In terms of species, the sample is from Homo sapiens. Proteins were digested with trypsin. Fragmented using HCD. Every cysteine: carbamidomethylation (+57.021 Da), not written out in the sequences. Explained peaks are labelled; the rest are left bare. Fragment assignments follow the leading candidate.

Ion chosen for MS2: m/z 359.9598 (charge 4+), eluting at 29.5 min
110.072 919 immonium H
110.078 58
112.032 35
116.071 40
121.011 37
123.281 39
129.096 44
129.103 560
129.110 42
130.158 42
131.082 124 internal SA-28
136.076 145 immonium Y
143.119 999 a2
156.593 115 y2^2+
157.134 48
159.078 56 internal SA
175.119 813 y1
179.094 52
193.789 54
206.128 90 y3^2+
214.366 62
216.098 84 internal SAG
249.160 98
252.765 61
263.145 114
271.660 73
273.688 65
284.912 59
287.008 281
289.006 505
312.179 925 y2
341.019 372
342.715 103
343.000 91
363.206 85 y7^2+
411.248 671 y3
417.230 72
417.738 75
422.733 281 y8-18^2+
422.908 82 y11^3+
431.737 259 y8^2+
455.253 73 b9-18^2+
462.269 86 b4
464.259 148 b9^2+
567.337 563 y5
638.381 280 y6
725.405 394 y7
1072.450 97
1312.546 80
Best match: GLKYIHSAGVVHR
Conf.: 0.99
Elemental formula: C65H105N21O16 | Precursor mass error: +3.7 ppm | Share of listed intensity explained: 69% | Backbone bonds with an ion: 10 of 12 | From protein: Mitogen-activated protein kinase 13 (MAPK13, O15264)